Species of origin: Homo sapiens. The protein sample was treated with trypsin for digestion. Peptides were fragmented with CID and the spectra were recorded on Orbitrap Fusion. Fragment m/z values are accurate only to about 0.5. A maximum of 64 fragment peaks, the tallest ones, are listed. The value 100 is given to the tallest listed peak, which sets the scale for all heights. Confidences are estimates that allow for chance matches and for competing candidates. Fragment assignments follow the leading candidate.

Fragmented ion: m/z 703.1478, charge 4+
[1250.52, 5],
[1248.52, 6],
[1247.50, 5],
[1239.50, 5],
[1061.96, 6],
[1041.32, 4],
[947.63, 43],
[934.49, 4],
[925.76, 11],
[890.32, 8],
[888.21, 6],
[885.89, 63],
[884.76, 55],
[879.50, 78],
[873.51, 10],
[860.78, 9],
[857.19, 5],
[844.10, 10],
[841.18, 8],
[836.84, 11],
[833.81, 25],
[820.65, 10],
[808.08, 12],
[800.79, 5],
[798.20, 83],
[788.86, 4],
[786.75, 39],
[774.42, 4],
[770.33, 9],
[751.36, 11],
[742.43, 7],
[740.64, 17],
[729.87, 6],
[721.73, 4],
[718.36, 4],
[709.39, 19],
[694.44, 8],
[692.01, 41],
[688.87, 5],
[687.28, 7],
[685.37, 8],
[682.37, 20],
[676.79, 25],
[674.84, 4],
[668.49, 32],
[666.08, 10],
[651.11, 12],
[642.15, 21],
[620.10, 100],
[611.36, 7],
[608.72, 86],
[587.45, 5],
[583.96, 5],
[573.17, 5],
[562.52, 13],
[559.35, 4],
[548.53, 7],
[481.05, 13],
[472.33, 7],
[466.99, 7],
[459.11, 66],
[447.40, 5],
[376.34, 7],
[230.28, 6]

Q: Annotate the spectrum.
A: 459.11 (y6^2) | 481.05 (b5^2 or y11-H2O^3) | 562.52 (b6^2) | 587.45 (b1) | 608.72 (y9^2) | 620.10 (b7^2) | 666.08 (y10^2) | 676.79 (b8^2) | 729.87 (y11^2) | 740.64 (b9^2) | 751.36 (b14^3) | 770.33 (b15^3) | 786.75 (y12^2) | 798.20 (b10^2) | 808.08 (b16^3) | 833.81 (b11^2) | 844.10 (y13^2) | 879.50 (b18^3) | 890.32 (b12^2) | 925.76 (y14^2) | 947.63 (b13^2)

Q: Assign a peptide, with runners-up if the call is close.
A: (tmt)-K(tmt)TGSQYDIQDAIDK(tmt)GLVDR (99%)